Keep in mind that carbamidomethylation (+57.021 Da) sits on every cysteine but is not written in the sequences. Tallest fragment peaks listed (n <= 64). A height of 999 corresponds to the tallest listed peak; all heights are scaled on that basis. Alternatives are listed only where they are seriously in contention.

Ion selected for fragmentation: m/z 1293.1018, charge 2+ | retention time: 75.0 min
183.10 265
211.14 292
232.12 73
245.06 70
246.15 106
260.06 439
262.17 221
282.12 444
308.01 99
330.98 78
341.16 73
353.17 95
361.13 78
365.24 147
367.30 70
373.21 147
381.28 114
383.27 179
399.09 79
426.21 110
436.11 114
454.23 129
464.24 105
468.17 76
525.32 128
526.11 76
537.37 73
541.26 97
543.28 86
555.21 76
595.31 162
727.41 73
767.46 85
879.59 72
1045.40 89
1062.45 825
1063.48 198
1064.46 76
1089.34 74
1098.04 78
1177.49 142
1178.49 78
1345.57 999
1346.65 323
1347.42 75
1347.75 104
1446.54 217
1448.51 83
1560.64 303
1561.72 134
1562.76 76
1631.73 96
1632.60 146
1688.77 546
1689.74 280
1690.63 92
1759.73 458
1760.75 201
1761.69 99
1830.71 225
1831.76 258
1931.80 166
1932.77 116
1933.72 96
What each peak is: 232.12 is a(2) | 245.06 is y(2)-NH3 | 260.06 is b(2) | 262.17 is y(2) | 361.13 is y(3) | 373.21 is b(3) | 555.21 is a(5) | 595.31 is y(5) | 727.41 is a(7) | 879.59 is b(9)-H2O | 1045.40 is y(8)-NH3 | 1062.45 is y(8) | 1063.48 is y(8) isotope | 1098.04 is y(21)-H2O 2+ | 1177.49 is y(9) | 1178.49 is y(9) isotope | 1345.57 is y(11) | 1346.65 is y(11) isotope | 1446.54 is y(12) | 1560.64 is y(13) | 1561.72 is y(13) isotope | 1631.73 is y(14) | 1688.77 is y(15) | 1689.74 is y(15) isotope | 1759.73 is y(16) | 1760.75 is y(16) isotope | 1830.71 is y(17) | 1831.76 is y(17) isotope | 1931.80 is y(18) | 1932.77 is y(18) isotope
Peptide: VCLPLATAAGANTPADCCFSFVSR - 99%
Calculated monoisotopic mass: 2584.1873 Da
Matched intensity: 64%
Cleavages seen: 15 of 23
Observed mass: 2584.189 Da

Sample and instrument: Digestion was done with trypsin. Precursor fragmentation: HCD. Fragment tolerance: 0.5 m/z.